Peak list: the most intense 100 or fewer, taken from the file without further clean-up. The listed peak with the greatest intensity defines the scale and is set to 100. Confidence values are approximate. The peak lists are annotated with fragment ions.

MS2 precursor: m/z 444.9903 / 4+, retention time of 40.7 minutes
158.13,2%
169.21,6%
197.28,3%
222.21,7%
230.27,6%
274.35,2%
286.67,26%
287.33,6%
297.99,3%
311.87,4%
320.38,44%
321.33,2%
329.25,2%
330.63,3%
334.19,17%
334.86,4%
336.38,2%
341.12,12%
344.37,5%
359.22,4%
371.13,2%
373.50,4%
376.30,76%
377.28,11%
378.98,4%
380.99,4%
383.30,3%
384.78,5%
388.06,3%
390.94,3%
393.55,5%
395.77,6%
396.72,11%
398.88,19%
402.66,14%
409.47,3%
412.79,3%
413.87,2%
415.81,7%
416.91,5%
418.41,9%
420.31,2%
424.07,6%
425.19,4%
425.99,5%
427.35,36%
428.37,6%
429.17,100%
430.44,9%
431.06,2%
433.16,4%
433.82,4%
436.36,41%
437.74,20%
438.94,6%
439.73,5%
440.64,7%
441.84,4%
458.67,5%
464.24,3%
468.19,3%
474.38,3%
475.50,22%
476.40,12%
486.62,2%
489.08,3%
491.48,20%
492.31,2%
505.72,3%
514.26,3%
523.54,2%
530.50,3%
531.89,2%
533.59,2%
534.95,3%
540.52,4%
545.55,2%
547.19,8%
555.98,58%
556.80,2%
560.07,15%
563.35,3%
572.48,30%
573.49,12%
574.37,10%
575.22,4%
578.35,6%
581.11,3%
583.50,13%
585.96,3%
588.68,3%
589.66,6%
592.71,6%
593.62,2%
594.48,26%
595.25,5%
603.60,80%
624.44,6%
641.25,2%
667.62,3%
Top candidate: no reliable match
Observed mass: 1775.932 Da

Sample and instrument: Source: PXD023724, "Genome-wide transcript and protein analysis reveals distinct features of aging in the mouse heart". The sample was sourced from Mus musculus. The sample: strain: Diversity Outbred; material: heart; mixed in run: 10 mice of ages 6, 12 and 18 months, both sexes. Digestion enzyme: trypsin. MS instrument: Orbitrap Fusion | fragmentation: CID. Fragments were measured at unit resolution, so match them within 0.5 m/z.